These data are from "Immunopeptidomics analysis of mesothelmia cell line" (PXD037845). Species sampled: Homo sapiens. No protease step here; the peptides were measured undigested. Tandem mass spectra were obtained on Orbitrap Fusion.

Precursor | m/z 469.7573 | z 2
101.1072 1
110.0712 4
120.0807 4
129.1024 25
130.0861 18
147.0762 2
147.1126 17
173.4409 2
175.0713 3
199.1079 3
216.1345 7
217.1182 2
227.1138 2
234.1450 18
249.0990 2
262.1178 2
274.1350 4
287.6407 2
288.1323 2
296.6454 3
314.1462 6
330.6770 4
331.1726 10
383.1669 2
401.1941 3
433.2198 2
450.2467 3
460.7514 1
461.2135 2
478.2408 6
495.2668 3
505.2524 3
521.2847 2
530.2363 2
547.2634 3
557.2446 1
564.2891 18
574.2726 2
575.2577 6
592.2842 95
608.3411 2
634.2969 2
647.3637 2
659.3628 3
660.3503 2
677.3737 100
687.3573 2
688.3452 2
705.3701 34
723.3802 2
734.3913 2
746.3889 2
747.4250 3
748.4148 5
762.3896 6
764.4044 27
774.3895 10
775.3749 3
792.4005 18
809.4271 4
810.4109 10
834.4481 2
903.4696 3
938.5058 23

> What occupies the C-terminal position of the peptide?
Lysine, K.

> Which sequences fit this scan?
SSRFNLSK
Posterior probability: 99%
Alternative assignments: nothing close

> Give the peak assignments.
677.3737 a6+, 592.2842 b5+, 705.3701 b6+, 764.4044 a7+, 129.1024 y1-H2O+, 938.5058 p+, 564.2891 a5+, 130.0861 y1-NH3+, 234.1450 y2+, 792.4005 b7+, 147.1126 y1+, 331.1726 b3+, 774.3895 b7-H2O+, 216.1345 y2-H2O+, 478.2408 b4+, 575.2577 b5-NH3+, 314.1462 b3-NH3+, 120.0807 imm. F, 505.2524 internal-SRFN, 775.3749 b7-NH3+, 450.2467 a4+, 296.6454 b5++, 175.0713 b2+, 147.0762 a2+, 461.2135 b4-NH3+, 608.3411 y5+, 688.3452 b6-NH3+, 288.1323 b5-NH3++, 262.1178 internal-FN, 687.3573 b6-H2O+, 834.4481 y7-NH3+, 287.6407 b5-H2O++, 574.2726 b5-H2O+, 217.1182 y2-NH3+, 101.1072 imm. K, 460.7514 p-H2O++

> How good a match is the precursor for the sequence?
Theoretical m/z 469.7563; mass error +2.0 ppm.

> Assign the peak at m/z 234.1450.
m/z: 234.1450 | Ion: y2+ | Description: the last 2 residues (SK), charge 1+